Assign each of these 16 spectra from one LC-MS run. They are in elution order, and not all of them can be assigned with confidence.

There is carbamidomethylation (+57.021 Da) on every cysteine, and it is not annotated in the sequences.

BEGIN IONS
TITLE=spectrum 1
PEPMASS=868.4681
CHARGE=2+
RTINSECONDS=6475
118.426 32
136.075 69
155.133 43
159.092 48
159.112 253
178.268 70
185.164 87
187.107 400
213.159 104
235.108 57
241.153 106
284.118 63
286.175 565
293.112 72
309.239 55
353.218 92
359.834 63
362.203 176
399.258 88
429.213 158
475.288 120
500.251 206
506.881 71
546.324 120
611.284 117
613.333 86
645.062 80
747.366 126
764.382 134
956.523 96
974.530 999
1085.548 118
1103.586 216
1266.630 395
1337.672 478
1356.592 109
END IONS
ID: SVVIAYEPIW(diox)AIGTGK
Conf.: 90%
Ion assignments: y4 362.203 | y5 +I 475.288 | y6 +A 546.324 | y9 +PIW(diox) 974.530 | y11 +YE 1266.630 | y12 +A 1337.672 | b2 +SV 187.107 | b3 +V 286.175 | b4 +I 399.258 | y7-NH3 747.366 | y9-H2O 956.523 | y10-H2O 1085.548 | a2 159.112 | internal-VI-CO 185.164 | internal-VI 213.159 | internal-AY 235.108 | internal-YE 293.112 | internal-PIW(diox) 429.213 | internal-PIW(diox)A 500.251 | internal-PIW(diox)AI 613.333 | immonium Y 136.075 | immonium W 159.092

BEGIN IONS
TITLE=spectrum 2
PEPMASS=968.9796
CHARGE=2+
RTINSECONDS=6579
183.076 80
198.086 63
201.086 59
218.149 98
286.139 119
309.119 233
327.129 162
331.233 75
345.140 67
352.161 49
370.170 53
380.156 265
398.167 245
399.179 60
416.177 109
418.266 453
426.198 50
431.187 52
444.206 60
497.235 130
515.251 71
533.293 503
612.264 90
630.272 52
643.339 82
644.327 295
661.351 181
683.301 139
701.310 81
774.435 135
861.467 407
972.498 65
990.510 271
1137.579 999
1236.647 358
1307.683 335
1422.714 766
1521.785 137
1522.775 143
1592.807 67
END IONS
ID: EAGSAVDAVFESIQN(deam)SLAK
Conf.: 99%
Ion assignments: y2 +AK 218.149 | y3 +L 331.233 | y4 +S 418.266 | y5 +N(deam) 533.293 | y6 +Q 661.351 | y7 +I 774.435 | y8 +S 861.467 | y9 +E 990.510 | y10 +F 1137.579 | y11 +V 1236.647 | y12 +A 1307.683 | y13 +D 1422.714 | y14 +V 1521.785 | y15 +A 1592.807 | b2 +EA 201.086 | b4 +GS 345.140 | b5 +A 416.177 | b6 +V 515.251 | b7 +D 630.272 | b8 +A 701.310 | y6-H2O 643.339 | y6-NH3 644.327 | y9-H2O 972.498 | b2-H2O 183.076 | b4-H2O 327.129 | b5-H2O 398.167 | b6-H2O 497.235 | b7-H2O 612.264 | b8-H2O 683.301 | internal-AVD 286.139 | internal-SIQN(deam) 444.206 | y14 M+1 1522.775

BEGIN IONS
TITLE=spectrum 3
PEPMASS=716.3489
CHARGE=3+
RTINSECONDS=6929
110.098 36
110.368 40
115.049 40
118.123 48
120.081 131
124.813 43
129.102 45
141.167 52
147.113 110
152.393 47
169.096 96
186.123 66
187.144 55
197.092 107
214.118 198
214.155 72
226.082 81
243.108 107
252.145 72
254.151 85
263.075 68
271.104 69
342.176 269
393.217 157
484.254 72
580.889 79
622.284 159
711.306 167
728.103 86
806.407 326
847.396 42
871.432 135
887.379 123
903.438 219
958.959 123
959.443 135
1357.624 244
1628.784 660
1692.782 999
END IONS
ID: VNQIGTLTETFDAIEM(ox)AQK and a sodium ion in place of a proton (+21.982 Da), position not fixed by the fragments
Conf.: 40%
Ion assignments: y1 +K 147.113 | y5 622.284 | y7 +AI 806.407 | y12 2+ 711.306 | y15 +GTL 1692.782 | y16 2+ +I 903.438 | b2 +VN 214.118 | b3 +Q 342.176 | y1-H2O 129.102 | y12-CH4SO 1357.624 | y15-CH4SO 1628.784 | y16-CH4SO 2+ 871.432 | y17-NH3 2+ 958.959 | b2-NH3 197.092 | a2 186.123 | internal-NQ 243.108 | immonium F 120.081

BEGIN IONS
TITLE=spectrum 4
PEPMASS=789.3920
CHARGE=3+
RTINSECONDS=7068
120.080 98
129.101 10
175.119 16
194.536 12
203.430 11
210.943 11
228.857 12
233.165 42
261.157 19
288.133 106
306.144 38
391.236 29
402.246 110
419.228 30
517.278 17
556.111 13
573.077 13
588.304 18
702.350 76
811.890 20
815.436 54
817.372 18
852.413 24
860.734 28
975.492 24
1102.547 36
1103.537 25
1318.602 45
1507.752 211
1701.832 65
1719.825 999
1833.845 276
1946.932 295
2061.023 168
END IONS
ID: GTFIIDPDGVVQASEINADGIGR with a sodium ion in place of a proton (+21.982 Da) (unlocalised)
Conf.: 90%
Ion assignments: y1 +R 175.119 | y4 +GIG 402.246 | y6 +AD 588.304 | y7 +N 702.350 | y8 +I 815.436 | y15 1507.752 | y16 2+ +D 811.890 | y17 +P 1719.825 | y20 +IID 2061.023 | b3 +GTF 306.144 | b4 +I 419.228 | b3-H2O 288.133 | a4 391.236 | internal-FI-CO 233.165 | internal-FI 261.157 | immonium F 120.080

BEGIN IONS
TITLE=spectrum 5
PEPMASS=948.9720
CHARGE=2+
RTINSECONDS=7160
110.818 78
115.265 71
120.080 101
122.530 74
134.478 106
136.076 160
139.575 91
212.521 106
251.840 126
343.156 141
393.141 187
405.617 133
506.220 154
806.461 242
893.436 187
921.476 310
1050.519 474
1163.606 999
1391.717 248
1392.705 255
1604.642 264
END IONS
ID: YDNLDIIEDAYGINLR
Conf.: 90%
Ion assignments: y7 806.461 | y8 +D 921.476 | y9 +E 1050.519 | y10 +I 1163.606 | y12 +DI 1391.717 | b3 +YDN 393.141 | b4 +L 506.220 | immonium Y 136.076

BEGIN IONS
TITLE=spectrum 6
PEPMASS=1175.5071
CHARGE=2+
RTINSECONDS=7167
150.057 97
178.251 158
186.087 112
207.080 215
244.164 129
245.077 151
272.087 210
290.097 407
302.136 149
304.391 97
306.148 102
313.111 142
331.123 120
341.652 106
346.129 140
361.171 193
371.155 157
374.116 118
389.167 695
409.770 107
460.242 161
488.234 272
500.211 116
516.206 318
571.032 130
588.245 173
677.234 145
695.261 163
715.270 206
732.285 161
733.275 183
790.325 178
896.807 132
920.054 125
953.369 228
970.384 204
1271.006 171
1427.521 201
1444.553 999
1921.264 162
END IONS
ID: NASNESFGYTEDEIVSSDVVGM
Conf.: 90%
Ion assignments: y1 +M 150.057 | y2 +G 207.080 | y3 +V 306.148 | b2 +NA 186.087 | b5 +SNE 516.206 | b9 970.384 | b13 1444.553 | b7-H2O 732.285 | b7-NH3 733.275 | b9-NH3 953.369 | b13-NH3 1427.521 | internal-SSD-H2O 272.087 | internal-SSD 290.097 | internal-SDV 302.136 | internal-SNE 331.123 | internal-EDE 374.116 | internal-VSSD 389.167

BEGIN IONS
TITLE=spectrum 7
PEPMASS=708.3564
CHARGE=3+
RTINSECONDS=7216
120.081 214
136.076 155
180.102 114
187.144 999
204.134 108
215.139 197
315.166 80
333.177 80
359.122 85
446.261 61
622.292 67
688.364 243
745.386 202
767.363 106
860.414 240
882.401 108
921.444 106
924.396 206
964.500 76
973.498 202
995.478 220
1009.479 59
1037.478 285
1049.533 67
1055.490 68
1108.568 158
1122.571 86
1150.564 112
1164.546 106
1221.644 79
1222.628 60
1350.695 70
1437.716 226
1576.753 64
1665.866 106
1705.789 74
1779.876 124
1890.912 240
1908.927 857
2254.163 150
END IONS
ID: TIEDNLSELILDGNQIEGK with a sodium ion in place of a proton (+21.982 Da); the site is not settled
Conf.: 90%
Ion assignments: y2 +GK 204.134 | y3 +E 333.177 | y4 +I 446.261 | y6 +NQ 688.364 | y7 +G 745.386 | y8 +D 860.414 | y9 +L 973.498 | y12 +E(na)LI 1350.695 | y13 +S 1437.716 | y16 +DNL 1779.876 | y17 +E 1908.927 | b2 +TI 215.139 | b8 924.396 | b9 +L 1037.478 | b10 +I 1150.564 | y3-H2O 315.166 | y17-H2O 1890.912 | a2 187.144 | a9 1009.479 | a10 1122.571 | internal-EDN 359.122

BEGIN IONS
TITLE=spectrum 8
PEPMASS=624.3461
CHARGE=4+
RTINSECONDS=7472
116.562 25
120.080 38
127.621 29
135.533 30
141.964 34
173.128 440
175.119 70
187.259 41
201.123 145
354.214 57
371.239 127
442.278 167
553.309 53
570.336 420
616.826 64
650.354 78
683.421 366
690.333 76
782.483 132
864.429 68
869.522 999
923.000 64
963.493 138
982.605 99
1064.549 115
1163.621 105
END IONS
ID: TVGSLPSHDGLVSM(ox)LLSVLQAPVR via the M+2 peak
Conf.: 90%
Ion assignments: y1 +R 175.119 | y3 +PV 371.239 | y4 +A 442.278 | y5 +Q 570.336 | y6 +L 683.421 | y7 +V 782.483 | y8 +S 869.522 | y9 +L 982.605 | b2 +TV 201.123 | y3-NH3 354.214 | y5-NH3 553.309 | b14-H2O 2+ 690.333 | a2 173.128

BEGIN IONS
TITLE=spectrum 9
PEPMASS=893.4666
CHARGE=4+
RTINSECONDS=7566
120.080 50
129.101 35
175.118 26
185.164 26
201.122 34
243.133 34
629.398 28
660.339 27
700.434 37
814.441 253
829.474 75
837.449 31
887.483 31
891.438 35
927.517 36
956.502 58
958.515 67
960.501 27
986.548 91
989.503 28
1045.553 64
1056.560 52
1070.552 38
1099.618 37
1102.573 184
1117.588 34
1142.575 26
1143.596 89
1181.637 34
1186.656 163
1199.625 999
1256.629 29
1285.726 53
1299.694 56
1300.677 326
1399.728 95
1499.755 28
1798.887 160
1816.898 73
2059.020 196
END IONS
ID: FN(deam)GQLVDLTKPLETDGSIEIVTPGSEEALEVLR
Conf.: 80%
Ion assignments: y1 +R 175.118 | y5 629.398 | y6 +A 700.434 | y7 +E 829.474 | y8 +E 958.515 | y9 +S 1045.553 | y10 +G 1102.573 | y11 +P 1199.625 | y12 +T 1300.677 | y13 +V 1399.728 | b6 660.339 | b9 +DLT 989.503 | b10 +K 1117.588 | b17 1816.898 | b19 +IE 2059.020 | b17-H2O 1798.887 | internal-SI 201.122 | internal-LE 243.133 | immonium F 120.080

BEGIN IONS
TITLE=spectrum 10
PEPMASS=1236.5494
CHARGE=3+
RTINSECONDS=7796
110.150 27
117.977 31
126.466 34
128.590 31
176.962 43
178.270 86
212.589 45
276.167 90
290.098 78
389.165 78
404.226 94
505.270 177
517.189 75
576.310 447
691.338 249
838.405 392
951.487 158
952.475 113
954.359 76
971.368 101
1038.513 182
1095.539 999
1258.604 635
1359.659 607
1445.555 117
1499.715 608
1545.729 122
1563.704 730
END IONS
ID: N(deam)ASNESFGYTEDEIVSSDVVGM(ox)TYGSLFDATQTR
Conf.: 55%
Lower-ranked matches: NASN(deam)ESFGYTEDEIVSSDVVGM(ox)TYGSLFDATQTR, 30%
Ion assignments (best match): y2 +TR 276.167 | y3 +Q 404.226 | y4 +T 505.270 | y5 +A 576.310 | y6 +D 691.338 | y7 +F 838.405 | y8 +L 951.487 | y9 +S 1038.513 | y10 +G 1095.539 | y11 +Y 1258.604 | y12 +T 1359.659 | y14 +GM(ox) 1563.704 | b5 517.189 | b9 971.368 | b13 1445.555 | y14-CH4SO 1499.715 | b9-NH3 954.359 | internal-SSD 290.098 | internal-VSSD 389.165

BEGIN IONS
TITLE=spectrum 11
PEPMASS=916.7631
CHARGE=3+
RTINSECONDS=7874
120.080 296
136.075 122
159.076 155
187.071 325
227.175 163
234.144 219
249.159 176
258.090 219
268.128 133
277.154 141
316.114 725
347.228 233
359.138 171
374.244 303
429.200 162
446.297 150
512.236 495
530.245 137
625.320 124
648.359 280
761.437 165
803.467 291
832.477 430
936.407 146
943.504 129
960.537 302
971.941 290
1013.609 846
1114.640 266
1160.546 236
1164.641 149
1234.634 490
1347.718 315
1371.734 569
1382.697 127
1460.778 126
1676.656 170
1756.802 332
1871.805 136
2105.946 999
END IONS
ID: DAEITIYADGSDESDAIQAISDVLSK with a sodium ion in place of a proton (+21.982 Da); the site is not settled
Conf.: 90%
Ion assignments: y2 +SK 234.144 | y3 +L 347.228 | y4 +V 446.297 | y6 +SD 648.359 | y7 +I 761.437 | y8 +A 832.477 | y9 +Q 960.537 | y17 1756.802 | y19 2+ +AD 971.941 | y20 +Y 2105.946 | y22 2+ +TI 1160.546 | b2 +DA 187.071 | b3 +E 316.114 | b4 +I 429.200 | b5 +T 530.245 | y9-NH3 943.504 | b5-H2O 512.236 | b6-H2O 625.320 | a2 159.076 | internal-IY-CO 249.159 | internal-IY 277.154 | immonium Y 136.075

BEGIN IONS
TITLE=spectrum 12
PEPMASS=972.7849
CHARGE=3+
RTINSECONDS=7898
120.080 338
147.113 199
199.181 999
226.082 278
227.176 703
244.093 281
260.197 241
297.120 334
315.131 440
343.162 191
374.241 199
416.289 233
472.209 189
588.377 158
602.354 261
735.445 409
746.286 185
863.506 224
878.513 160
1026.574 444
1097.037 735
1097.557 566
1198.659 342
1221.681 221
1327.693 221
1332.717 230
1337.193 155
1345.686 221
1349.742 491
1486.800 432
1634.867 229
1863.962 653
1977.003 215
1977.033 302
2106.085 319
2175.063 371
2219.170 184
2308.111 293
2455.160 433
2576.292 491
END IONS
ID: ENAFFDPNTEMGLTETAYQFTAGVLK and a sodium ion in place of a proton (+21.982 Da), position not fixed by the fragments
Conf.: 90%
Ion assignments: y1 +K 147.113 | y2 +L 260.197 | y4 +GV 416.289 | y6 +TA 588.377 | y7 +F 735.445 | y8 +Q 863.506 | y9 +Y 1026.574 | y11 +TA 1198.659 | y12 +E 1327.693 | y20 2+ 1097.037 | y21 +D 2308.111 | y22 +F 2455.160 | b2 +EN 244.093 | b3 +A 315.131 | y20-H2O 2175.063 | b2-H2O 226.082 | b3-H2O 297.120 | immonium F 120.080

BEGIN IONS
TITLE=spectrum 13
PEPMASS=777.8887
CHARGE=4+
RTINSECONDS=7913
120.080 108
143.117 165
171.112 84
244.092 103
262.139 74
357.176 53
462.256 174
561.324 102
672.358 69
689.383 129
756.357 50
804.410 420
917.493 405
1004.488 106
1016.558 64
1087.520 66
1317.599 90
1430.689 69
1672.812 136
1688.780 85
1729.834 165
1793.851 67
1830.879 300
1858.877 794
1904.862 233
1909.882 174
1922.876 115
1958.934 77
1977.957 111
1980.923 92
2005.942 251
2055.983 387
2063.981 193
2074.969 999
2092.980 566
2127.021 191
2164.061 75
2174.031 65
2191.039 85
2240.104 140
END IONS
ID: unidentified

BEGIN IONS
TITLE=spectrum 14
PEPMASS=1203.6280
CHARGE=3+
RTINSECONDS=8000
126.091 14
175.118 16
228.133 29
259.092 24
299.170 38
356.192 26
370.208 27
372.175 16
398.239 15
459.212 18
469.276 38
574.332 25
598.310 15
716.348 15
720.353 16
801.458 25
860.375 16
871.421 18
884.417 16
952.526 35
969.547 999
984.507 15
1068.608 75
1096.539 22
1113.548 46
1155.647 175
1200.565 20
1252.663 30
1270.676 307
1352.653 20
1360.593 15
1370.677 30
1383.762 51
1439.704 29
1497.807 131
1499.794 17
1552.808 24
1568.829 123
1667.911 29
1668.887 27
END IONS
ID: none found

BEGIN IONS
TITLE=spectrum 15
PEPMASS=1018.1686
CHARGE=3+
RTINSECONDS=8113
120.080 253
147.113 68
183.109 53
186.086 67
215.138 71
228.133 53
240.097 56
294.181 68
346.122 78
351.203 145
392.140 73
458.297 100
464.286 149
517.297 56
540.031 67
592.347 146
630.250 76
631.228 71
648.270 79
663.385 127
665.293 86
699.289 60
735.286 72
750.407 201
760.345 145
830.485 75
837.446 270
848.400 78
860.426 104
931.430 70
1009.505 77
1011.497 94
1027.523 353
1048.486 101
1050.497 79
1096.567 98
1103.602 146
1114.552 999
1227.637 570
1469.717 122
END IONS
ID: STFNNTIVTITDEFGNALSW(kyn)SSAGALGFK
Conf.: 40%
Ion assignments: y1 +K 147.113 | y2 +F 294.181 | y3 +G 351.203 | y4 +L 464.286 | y6 +GA 592.347 | y7 +A 663.385 | y8 +S 750.407 | y9 +S 837.446 | y10 +W(kyn) 1027.523 | y11 +S 1114.552 | y12 +L 1227.637 | b6 665.293 | y10-H2O 1009.505 | b6-NH3 648.270 | internal-NA 186.086 | internal-TI 215.138 | internal-TDE 346.122 | immonium F 120.080

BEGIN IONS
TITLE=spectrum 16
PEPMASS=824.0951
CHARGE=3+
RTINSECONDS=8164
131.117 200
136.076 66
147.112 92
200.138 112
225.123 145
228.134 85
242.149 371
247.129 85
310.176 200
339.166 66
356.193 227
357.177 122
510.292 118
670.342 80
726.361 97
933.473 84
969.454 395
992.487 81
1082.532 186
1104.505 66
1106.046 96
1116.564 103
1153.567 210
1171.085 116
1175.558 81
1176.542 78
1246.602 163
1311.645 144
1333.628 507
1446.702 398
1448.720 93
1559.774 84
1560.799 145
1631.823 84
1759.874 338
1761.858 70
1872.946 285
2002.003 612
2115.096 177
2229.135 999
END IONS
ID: LQNIEIEAILSAALNESESLYK with a sodium ion in place of a proton (+21.982 Da) (unlocalised)
Conf.: 90%
Ion assignments: y1 +K 147.112 | y2 +Y 310.176 | y4 +SL 510.292 | y6 +SE 726.361 | y9 +LNE(na) 1104.505 | y10 +A 1175.558 | y11 +A 1246.602 | y12 +S 1333.628 | y13 +L 1446.702 | y14 +I 1559.774 | y16 +EA 1759.874 | y17 +I 1872.946 | y18 +E 2002.003 | y19 +I 2115.096 | y20 +N 2229.135 | b2 +LQ 242.149 | b3 +N 356.193 | y18-H2O 2+ 992.487 | y20-H2O 2+ 1106.046 | b2-NH3 225.123 | b3-NH3 339.166 | internal-NI-CO 200.138 | internal-NI 228.134 | internal-NIE 357.177 | immonium Y 136.076

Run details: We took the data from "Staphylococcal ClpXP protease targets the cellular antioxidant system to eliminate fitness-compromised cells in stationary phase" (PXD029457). Taxonomy: Staphylococcus aureus. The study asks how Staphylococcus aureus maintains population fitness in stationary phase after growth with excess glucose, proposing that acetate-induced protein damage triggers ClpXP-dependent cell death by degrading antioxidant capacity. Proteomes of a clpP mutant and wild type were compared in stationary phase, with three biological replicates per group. The digest was prepared with trypsin. The instrument used was Orbitrap Fusion Lumos.